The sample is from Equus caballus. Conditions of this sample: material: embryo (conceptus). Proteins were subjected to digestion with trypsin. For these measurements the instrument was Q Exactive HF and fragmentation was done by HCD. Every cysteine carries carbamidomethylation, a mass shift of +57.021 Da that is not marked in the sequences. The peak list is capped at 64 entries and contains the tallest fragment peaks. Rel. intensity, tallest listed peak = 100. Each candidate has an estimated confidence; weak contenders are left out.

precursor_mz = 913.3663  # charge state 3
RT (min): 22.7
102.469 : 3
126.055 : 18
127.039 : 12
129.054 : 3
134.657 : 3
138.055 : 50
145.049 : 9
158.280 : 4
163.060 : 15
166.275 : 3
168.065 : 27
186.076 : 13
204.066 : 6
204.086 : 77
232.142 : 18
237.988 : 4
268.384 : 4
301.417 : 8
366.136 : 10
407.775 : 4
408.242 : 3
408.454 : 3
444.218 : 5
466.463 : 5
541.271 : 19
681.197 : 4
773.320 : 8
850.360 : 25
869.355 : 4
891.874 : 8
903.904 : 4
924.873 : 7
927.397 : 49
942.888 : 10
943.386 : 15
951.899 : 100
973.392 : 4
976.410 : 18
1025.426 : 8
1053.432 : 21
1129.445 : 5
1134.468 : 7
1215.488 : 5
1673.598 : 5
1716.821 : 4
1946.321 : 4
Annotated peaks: {"232.14": "y2", "444.22": "y4", "541.27": "y5", "927.40": "y8", "1129.45": "y10", "773.32": "b7", "138.06": "ox HexNAc fragment", "168.07": "ox HexNAc-2H2O", "186.08": "ox HexNAc-H2O", "204.09": "ox HexNAc", "366.14": "ox HexHexNAc", "850.36": "Y0++", "951.90": "Y1++", "1053.43": "Y2++", "1134.47": "Y3++", "1215.49": "Y4++"}
Peptide candidates:
1. KPCNASDPECPPDGR carrying about 1038 Da of N-glycan of unsettled composition - fairly confident
Measured neutral mass: 2737.077 Da